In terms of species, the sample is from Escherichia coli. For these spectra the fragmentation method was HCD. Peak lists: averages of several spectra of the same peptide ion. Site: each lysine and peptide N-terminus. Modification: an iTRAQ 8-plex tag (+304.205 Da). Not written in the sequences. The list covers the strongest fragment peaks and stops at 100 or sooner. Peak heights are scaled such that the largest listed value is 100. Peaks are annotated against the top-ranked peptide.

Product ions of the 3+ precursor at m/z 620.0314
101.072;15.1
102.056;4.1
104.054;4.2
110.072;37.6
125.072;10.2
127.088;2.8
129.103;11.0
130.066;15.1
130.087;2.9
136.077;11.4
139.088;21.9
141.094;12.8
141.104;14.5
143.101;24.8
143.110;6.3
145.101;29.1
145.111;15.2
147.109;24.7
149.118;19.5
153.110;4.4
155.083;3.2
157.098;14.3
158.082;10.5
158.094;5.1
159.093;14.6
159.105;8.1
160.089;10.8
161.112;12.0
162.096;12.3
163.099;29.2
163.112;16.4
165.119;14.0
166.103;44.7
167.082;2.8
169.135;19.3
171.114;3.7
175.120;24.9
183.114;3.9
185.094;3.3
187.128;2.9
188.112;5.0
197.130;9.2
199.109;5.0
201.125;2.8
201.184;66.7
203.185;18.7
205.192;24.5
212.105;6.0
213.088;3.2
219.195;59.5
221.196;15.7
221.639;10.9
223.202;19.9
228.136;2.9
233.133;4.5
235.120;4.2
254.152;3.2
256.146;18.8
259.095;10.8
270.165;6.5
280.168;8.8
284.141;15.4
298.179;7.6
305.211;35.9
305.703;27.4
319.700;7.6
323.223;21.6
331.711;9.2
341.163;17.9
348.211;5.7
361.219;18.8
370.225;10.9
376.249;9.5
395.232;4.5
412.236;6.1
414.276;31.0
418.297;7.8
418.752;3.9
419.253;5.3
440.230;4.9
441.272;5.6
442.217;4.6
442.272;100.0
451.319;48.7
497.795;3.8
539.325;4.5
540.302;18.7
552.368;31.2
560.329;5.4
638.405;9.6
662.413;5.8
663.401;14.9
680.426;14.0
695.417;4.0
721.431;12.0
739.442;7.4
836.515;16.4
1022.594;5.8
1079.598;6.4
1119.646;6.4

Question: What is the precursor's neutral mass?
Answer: The calculation (m/z − 1.00728) × 3 returns 1857.072 Da.

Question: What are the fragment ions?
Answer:
y1 451.319
y2 552.368
y3 680.426
y7 1119.646
y7(2+) 560.329
b1 442.272
b1(2+) 221.639
b2 539.325
b2(2+) 270.165
b3(2+) 319.700
b4 739.442
b4(2+) 370.225
b5(2+) 418.752
b7 1079.598
b7(2+) 540.302
y3-H2O 662.413
y3-NH3 663.401
y3-H2O(2+) 331.711
b4-H2O 721.431
b4-H2O(2+) 361.219
a1 414.276
int PVT-H2O 280.168
int PVT 298.179
int PWG 341.163
int PVTP 395.232
int PWGV 440.230
int TPWG 442.217
imm Q 101.072
imm H 110.072
imm W 159.093
cleaved tag 305.211

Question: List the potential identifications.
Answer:
- HPVTPWGVQTK (secure)

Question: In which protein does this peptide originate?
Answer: Large ribosomal subunit protein uL2 (rplB, P60422), residues 243 to 253.

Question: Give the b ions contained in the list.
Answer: b1, b2, b3, b4, b5 and b7.